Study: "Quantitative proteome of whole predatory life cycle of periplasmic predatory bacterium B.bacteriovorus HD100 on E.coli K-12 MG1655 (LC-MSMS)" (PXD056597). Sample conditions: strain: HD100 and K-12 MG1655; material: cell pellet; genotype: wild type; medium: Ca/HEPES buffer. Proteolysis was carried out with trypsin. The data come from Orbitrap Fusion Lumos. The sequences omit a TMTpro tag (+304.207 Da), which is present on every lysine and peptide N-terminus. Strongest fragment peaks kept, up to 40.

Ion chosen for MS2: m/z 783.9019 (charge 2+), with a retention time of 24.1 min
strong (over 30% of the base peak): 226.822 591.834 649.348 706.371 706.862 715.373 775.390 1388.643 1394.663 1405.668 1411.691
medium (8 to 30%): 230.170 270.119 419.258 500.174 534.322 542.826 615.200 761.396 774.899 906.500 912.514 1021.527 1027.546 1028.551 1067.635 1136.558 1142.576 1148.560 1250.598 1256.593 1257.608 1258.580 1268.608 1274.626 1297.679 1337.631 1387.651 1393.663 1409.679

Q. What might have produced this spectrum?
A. NTKDDDNH (very strong)

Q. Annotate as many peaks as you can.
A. [(270.12, "y2"), (419.26, "b1"), (500.17, "y4"), (534.32, "b4++"), (591.83, "b5++"), (615.20, "y5"), (649.35, "b6++"), (706.37, "b7++"), (774.90, "precursor-H2O++"), (775.39, "precursor-NH3++"), (1067.64, "b4"), (1148.56, "y7"), (1297.68, "b6")]

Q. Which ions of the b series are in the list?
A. b1, b4, b5, b6 and b7.